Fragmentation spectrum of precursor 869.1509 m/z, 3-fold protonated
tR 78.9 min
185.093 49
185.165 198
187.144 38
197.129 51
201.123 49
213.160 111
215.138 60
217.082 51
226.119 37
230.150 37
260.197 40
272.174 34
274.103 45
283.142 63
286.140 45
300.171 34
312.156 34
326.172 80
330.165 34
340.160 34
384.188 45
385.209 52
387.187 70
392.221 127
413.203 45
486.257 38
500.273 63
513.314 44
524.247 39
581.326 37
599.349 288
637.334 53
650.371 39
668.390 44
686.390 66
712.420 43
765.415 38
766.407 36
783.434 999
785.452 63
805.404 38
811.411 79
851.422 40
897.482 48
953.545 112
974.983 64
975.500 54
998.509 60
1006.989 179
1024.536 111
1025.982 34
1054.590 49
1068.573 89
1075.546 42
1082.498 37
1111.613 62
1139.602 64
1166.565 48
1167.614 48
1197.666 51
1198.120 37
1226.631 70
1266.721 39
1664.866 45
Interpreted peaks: 260.197: y2 +LK, 686.390: y6, 783.434: y7 +P, 392.221: y7^2+, 953.545: y9 +GL, 1068.573: y10 +D, 1139.602: y11 +A, 1226.631: y12 +S, 1664.866: y16, 213.160: b2 +VL, 385.209: b4 +GD, 486.257: b5 +T, 599.349: b6 +L, 712.420: b7 +L, 1266.721: b12, 765.415: y7-H2O, 766.407: y7-NH3, 581.326: b6-H2O, 185.165: a2, 185.093: int. PS, 187.144: int. TL-CO, 197.129: int. PV, 201.123: int. IS, 215.138: int. TL, 217.082: int. DT, 230.150: int. TK, 274.103: int. GDT, 286.140: int. LGD, 312.156: int. DTL-H2O, 326.172: int. PVE, 330.165: int. DTL, 340.160: int. PNQ, 387.187: int. LGDT, 524.247: int. PSPNQ, 637.334: int. PSPNQL
Peptide: VLGDTLLTKPVEISADGLPSPNQLK
Est. probability: 0.99
Lower-ranked matches: n/a
Calculated monoisotopic mass: 2604.4374 Da
Mass error: -2.5 ppm
Matched intensity: 67%
Backbone bonds with an ion: 14 of 24
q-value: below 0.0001
From protein: 1-phosphatidylinositol 4,5-bisphosphate phosphodiesterase gamma-1 (PLCG1, P19174)
Location: 432-456
Observed mass: 2604.431 Da
Order taken from the database: V1-L2, G3-D4, T8-K9, P10-E12, G17-L18, S20-Q23, L24-K25

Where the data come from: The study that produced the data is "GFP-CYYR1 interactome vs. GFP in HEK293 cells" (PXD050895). The sample was prepared from Homo sapiens. Conditions of this sample: strain: HEK293; material: cell lysate; extract: GFP-Trap affinity pull-down. Digestion enzyme: trypsin. Acquisition details: instrument Q Exactive HF-X, fragmentation HCD.